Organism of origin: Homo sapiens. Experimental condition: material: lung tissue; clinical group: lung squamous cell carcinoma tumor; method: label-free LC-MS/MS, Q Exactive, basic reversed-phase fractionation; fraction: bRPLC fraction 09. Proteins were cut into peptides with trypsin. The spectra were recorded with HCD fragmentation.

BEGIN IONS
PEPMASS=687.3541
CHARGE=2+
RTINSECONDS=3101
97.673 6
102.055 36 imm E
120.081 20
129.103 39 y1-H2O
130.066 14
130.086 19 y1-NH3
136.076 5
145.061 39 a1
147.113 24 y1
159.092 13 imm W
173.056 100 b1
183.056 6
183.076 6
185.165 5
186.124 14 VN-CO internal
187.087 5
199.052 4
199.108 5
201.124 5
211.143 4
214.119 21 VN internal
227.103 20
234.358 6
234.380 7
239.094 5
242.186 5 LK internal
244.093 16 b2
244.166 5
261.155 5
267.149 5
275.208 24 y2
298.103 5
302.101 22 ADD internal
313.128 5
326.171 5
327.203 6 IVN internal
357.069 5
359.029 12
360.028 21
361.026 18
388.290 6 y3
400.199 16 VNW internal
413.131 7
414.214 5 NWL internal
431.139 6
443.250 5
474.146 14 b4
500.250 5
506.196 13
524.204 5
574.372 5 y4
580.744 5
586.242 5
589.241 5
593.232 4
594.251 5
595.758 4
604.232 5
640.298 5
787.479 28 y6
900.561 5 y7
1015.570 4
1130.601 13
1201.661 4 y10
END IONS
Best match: [Carbamyl]-EADDIVNWLKK - 99%
Modified residues: carbamylation on the N-terminus; Monoisotopic mass: 1372.6987 Da; Error: -3.7 ppm; Intensity explained: 60%; Protein's organism: Homo sapiens; Measured neutral mass: 1372.694 Da